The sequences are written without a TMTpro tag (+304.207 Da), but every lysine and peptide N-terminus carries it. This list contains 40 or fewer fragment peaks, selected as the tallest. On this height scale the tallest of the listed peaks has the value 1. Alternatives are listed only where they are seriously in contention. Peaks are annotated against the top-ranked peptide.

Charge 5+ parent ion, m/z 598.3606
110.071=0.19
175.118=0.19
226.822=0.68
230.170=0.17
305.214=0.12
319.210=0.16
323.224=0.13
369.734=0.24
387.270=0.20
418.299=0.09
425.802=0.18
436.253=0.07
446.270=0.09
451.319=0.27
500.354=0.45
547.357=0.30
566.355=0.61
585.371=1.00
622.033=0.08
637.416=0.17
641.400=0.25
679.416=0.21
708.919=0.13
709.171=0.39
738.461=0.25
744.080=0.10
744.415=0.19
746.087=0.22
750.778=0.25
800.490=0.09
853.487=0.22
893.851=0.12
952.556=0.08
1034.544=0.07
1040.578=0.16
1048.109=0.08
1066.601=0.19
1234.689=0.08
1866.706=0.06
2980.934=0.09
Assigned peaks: imm H (110.071); y1 (175.118); intact tag (305.214); y5(2+) (319.210); y6(2+) (369.734); y3 (387.270); b1 (418.299); b2(2+) (425.802); y4 (500.354); b6(3+) (547.357); b7(3+) (585.371); y5 (637.416); b9(3+) (641.400); b10(3+) (679.416); y6 (738.461); b12(3+) (750.778); y7 (853.487); y8 (952.556); y9 (1066.601); y11 (1234.689)
Shortlist:
1. IKIDKENPANVDTHLVLR (almost certain, 99%)
PTMs: only the fixed ones | Theoretical neutral mass: 2986.7749 Da | Precursor mass error: -2.8 ppm | Matched intensity: 56% | Bond coverage: 12 of 17 | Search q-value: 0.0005

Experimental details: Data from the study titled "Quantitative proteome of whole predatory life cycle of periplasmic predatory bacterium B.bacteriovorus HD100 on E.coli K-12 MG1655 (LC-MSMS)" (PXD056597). The sample under study is from Bdellovibrio bacteriovorus HD100. Conditions of this sample: strain: HD100 and K-12 MG1655; material: cell pellet; genotype: wild type; medium: Ca/HEPES buffer. The protease here was trypsin. Which instrument? Orbitrap Fusion Lumos.